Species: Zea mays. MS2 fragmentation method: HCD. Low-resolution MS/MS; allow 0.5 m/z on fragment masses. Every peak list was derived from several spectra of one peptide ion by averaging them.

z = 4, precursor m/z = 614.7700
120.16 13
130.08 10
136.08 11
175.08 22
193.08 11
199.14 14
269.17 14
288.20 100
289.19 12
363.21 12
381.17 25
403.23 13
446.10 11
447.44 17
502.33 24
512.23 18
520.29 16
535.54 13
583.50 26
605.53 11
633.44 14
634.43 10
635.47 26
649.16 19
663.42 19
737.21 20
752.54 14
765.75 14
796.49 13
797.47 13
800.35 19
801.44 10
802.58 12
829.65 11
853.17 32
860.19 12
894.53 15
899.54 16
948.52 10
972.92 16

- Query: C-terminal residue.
  R = arginine.

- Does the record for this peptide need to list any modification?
  Yes, the peptide carries carbamidomethylation on C10.

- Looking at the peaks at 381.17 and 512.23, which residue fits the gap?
  The gap comes to 131.06. The residue that fits is methionine (M), residue mass 131.04.

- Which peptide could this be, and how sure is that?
  1. NEHMPEDMFC[+57.0215]HEFHLVDLR 0.99

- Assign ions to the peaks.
  120.16,imm. F
175.08,y1
288.20,y2
363.21,b3-H2O
381.17,b3
403.23,y3
502.33,y4
512.23,b4
535.54,y12^3+
583.50,y9^2+
649.16,y15^3+
663.42,y10^2+
737.21,y11^2+
752.54,y6
802.58,y12^2+
853.17,b13^2+
860.19,y13^2+
899.54,y7
972.92,y15^2+

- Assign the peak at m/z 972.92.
  The ion observed at m/z 972.92 is y15^2+. It represents the last 15 residues (PEDMFCHEFHLVDLR), charge 2+.

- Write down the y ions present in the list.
  y1, y2, y3, y4, y6, y7, y9, y10, y11, y12, y13 and y15.